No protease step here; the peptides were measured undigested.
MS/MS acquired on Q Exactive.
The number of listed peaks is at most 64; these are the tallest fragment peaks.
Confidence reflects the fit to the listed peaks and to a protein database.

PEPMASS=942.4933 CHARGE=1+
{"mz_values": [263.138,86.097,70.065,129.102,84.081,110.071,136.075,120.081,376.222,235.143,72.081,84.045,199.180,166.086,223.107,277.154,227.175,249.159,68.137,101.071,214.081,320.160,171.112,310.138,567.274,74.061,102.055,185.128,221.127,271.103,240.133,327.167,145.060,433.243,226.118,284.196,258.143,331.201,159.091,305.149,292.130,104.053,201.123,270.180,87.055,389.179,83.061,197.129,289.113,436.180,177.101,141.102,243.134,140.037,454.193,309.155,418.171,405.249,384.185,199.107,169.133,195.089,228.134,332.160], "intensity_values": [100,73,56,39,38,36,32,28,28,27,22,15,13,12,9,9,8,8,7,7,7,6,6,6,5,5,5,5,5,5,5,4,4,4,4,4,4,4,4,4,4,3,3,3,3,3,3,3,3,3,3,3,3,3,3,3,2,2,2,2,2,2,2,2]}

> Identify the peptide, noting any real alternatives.
VYIIGSSGF
Probability correct: 0.99

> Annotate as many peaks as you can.
72.081 is V immonium, 86.097 is L/I immonium, 120.081 is F immonium, 136.075 is Y immonium, 145.060 is internal-GS, 166.086 is y1, 171.112 is internal-IG, 199.180 is internal-II-CO, 223.107 is y2, 227.175 is internal-II, 235.143 is a2, 240.133 is internal-IGS-H2O, 249.159 is internal-YI-CO, 258.143 is internal-IGS, 263.138 is b2, 277.154 is internal-YI, 284.196 is internal-IIG, 289.113 is internal-GSSG, 292.130 is y3-H2O, 310.138 is y3, 376.222 is b3, 436.180 is y5-H2O, 454.193 is y5, 567.274 is y6

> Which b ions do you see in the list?
b2 and b3.

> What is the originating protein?
Saccharopine dehydrogenase-like oxidoreductase (SCCPDH, Q8NBX0), residues 146 to 154.